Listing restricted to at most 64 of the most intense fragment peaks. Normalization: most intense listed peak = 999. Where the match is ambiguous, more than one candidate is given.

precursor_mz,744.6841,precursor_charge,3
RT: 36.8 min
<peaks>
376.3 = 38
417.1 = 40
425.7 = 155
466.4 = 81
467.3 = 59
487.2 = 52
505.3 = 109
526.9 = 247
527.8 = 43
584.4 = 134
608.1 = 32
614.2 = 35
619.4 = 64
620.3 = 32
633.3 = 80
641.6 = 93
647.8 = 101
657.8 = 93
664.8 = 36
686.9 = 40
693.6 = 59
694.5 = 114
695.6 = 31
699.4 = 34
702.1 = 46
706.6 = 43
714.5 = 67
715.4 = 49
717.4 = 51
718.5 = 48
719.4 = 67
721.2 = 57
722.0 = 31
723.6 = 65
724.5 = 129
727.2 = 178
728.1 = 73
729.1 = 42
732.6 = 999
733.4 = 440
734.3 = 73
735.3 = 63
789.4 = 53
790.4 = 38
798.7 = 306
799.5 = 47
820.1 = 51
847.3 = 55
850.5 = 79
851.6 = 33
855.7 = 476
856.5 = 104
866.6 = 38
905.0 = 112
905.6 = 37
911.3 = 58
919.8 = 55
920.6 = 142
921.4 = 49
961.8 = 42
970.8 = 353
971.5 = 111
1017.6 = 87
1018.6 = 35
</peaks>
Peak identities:
* 425.7 = y7++
* 466.4 = y4
* 505.3 = b4-H2O
* 526.9 = y9++
* 584.4 = y10++
* 619.4 = b5-H2O
* 647.8 = y17+++
* 657.8 = y11++
* 693.6 = y12++
* 694.5 = y6
* 695.6 = y6 13C
* 798.7 = y14++
* 850.5 = y7
* 851.6 = y7 13C
* 855.7 = y15++
* 970.8 = y17++
Interpretation: EYTENLPAFDSDRPMPPPR 0.99
Mods: none
Molecular formula: C98H146N26O32S
Monoisotopic mass: 2231.0317 Da
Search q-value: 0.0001
From protein: NADH-ubiquinone oxidoreductase complex I subunit (Tb11.01.1690, Q383T6)
Protein positions: 38-56
Precursor neutral mass: 2231.030 Da
Order taken from the database: E1-Y2, T3-E4, L6-P7, S11-D12, P14-M15, P16-R19

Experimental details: The sample was prepared from Trypanosoma brucei brucei TREU927. Conditions of this sample: strain: TREU927; material: affinity-purified mitoribosomal small subunit assembly intermediate. The peptides come from proteins digested with trypsin. Tandem mass spectra were obtained on LTQ Orbitrap Elite. Fragment masses are of low resolution, good to about 0.5 m/z.